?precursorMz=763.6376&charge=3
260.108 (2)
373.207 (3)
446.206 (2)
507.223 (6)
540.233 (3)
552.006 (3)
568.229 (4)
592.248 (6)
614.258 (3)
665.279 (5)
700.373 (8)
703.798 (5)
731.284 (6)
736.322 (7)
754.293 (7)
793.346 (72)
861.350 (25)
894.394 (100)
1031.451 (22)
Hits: {"VC[Carbamidomethyl]NGHADEC[Carbamidomethyl]NTHTGAC[Carbamidomethyl]LGC[Carbamidomethyl]R": 0.90}
Modifications: carbamidomethylation on C2, carbamidomethylation on C9, carbamidomethylation on C16 and carbamidomethylation on C19
Elemental formula: C86H137N33O33S4
Precursor mass error: -1.3 ppm
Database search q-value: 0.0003
From protein: Laminin subunit beta-2 (LAMB2, P55268)
Location: 878-897
Precursor neutral mass: 2287.891 Da
Order taken from the database: V1-C2, N3-H5, A6-D7, C9-T11, C16-R20
Explained peaks: 894.394 y8 | 793.346 y7 | 861.350 y15(2+) | 1031.451 y9 | 754.293 b7 | 736.322 y6 | 507.223 y9-H2O(2+) | 703.798 y12(2+) | 665.279 y5 | 568.229 b5 | 540.233 a5 | 260.108 b2

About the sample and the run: Species: Homo sapiens. The proteins had been digested by trypsin. The mass spectrometer was Q Exactive.